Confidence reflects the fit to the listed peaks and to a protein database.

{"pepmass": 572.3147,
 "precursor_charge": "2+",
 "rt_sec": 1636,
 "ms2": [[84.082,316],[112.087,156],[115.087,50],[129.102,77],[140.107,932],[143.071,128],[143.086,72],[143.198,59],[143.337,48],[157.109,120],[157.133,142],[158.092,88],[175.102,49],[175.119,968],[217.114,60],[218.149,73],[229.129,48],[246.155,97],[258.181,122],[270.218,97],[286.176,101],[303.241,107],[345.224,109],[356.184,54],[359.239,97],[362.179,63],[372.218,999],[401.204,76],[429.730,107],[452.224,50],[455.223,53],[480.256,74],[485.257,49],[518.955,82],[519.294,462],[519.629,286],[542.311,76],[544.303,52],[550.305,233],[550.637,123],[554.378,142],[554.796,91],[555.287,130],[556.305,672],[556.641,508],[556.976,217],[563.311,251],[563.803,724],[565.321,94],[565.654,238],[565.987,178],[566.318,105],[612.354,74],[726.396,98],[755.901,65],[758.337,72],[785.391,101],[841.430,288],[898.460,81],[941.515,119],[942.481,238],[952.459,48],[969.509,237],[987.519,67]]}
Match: K[Propionyl]TDNNRIAR
Certainty: fairly high
Other candidates: none found
Molecular formula: C46H82N18O16
Monoisotopic mass: 1142.6156 Da
Matched intensity: 46%
Protein match: T-complex protein 1 subunit gamma (CCT3, P49368)
Taxon: Homo sapiens
Order taken from the database: N4-R6
Annotated peaks: 175.119 y1; 246.155 y2; 359.239 y3; 372.218 y6^2+; 429.730 y7^2+; 480.256 y8^2+; 286.176 b2; 401.204 b3; 785.391 b6; 898.460 b7; 969.509 b8; 485.257 b8^2+; 157.109 y1-18; 158.092 y1-17; 229.129 y2-17; 612.354 y5-17; 726.396 y6-17; 841.430 y7-17; 942.481 y8-17; 157.133 a1; 258.181 a2; 941.515 a8; 563.311 parent-18^2+; 563.803 parent-17^2+; 112.087 imm(R-17)

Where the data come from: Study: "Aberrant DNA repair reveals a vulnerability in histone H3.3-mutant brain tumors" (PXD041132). The sample was taken from Homo sapiens. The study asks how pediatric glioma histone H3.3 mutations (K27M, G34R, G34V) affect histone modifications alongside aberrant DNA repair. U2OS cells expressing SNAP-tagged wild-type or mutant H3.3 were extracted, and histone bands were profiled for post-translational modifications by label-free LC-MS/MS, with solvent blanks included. Recorded for this sample: strain: U2OS; material: cells (histone gel bands from total extract). The sample was digested using trypsin. Measured on Q Exactive HF (HCD).